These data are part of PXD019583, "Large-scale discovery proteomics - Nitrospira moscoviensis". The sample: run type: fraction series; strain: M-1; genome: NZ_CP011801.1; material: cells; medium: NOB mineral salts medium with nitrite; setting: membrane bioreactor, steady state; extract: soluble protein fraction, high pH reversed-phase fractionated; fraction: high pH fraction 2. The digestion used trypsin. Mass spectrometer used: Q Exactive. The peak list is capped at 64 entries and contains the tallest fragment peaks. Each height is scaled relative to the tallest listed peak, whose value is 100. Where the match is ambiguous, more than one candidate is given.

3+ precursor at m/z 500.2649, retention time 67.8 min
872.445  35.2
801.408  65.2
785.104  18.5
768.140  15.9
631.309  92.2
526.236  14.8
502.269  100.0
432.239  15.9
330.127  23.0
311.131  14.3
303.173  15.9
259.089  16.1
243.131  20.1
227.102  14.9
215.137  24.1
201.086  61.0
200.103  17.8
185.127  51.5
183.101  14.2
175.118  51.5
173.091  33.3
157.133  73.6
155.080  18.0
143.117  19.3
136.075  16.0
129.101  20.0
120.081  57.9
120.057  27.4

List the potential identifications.
ALAEELAGLEAQQR - 0.99

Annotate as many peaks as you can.
y1 175.118; y2 303.173; y4 502.269; y5 631.309; y7 801.408; y8 872.445; b2 185.127; y4-17(2+) 243.131; a2 157.133; internal-AE-28 173.091; internal-AE 201.086; internal-EE 259.089; internal-AEE 330.127

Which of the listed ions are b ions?
b2.

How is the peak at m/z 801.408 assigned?
The signal at m/z 801.408 corresponds to y7, namely the last 7 residues (GLEAQQR), charge 1+.

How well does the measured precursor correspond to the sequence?
Theoretical m/z = 500.2669, thus error = -3.9 ppm.